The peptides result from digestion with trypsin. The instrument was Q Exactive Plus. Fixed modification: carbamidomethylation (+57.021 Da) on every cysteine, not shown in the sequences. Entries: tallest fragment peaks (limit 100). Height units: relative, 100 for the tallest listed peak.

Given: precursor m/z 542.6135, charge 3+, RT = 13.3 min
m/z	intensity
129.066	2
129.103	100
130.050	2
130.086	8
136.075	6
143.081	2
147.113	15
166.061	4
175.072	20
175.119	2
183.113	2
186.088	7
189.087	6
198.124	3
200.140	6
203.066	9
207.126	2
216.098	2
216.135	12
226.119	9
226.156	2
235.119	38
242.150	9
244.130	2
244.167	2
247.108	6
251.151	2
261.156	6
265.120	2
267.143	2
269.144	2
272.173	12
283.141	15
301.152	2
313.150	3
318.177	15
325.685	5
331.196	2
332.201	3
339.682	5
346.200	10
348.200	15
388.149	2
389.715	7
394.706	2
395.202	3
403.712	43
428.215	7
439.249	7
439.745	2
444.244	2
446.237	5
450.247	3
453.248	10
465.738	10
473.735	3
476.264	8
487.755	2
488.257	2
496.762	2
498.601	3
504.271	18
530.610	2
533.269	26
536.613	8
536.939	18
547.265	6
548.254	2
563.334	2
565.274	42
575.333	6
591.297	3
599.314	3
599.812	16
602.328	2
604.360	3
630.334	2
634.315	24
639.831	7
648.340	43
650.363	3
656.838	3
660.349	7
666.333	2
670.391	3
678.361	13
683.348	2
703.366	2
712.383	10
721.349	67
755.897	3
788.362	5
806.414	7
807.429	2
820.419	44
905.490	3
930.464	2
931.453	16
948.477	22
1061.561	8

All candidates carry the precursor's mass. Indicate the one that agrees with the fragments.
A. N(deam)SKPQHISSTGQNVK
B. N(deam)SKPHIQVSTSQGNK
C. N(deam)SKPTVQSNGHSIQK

The answer is B. Ion types: b and y; matched: 10 for A, 26 for B and 7 for C.

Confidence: almost certain
Peak identities: 147.113 (y1) | 261.156 (y2) | 318.177 (y3) | 446.237 (y4) | 533.269 (y5) | 634.315 (y6) | 721.349 (y7) | 820.419 (y8) | 948.477 (y9) | 1061.561 (y10) | 599.812 (y11(2+)) | 648.340 (y12(2+)) | 712.383 (y13(2+)) | 755.897 (y14(2+)) | 504.271 (y14(3+)) | 203.066 (b2) | 428.215 (b4) | 565.274 (b5) | 283.141 (b5(2+)) | 678.361 (b6) | 339.682 (b6(2+)) | 806.414 (b7) | 403.712 (b7(2+)) | 905.490 (b8) | 453.248 (b8(2+)) | 496.762 (b9(2+)) | 683.348 (b13(2+)) | 129.103 (y1-H2O) | 130.086 (y1-NH3) | 244.130 (y2-NH3) | 301.152 (y3-NH3) | 930.464 (y9-H2O) | 931.453 (y9-NH3) | 465.738 (y9-H2O(2+)) | 591.297 (y11-NH3(2+)) | 639.831 (y12-NH3(2+)) | 313.150 (b3-H2O) | 547.265 (b5-H2O) | 660.349 (b6-H2O) | 394.706 (b7-H2O(2+)) | 395.202 (b7-NH3(2+)) | 444.244 (b8-H2O(2+)) | 487.755 (b9-H2O(2+)) | 175.072 (a2) | 650.363 (a6) | 536.613 (precursor-H2O(3+)) | 536.939 (precursor-NH3(3+)) | 186.088 (QG internal) | 189.087 (ST internal) | 198.124 (SK-H2O internal) | 207.126 (PH-CO internal) | 216.098 (SQ internal) | 216.135 (SK internal) | 226.156 (KP internal) | 235.119 (PH internal) | 242.150 (IQ internal) | 251.151 (HI internal) | 450.247 (SKPH internal) | 476.264 (PHIQ internal) | 575.333 (PHIQV internal) | 488.257 (b9-H2O(2+) 13C)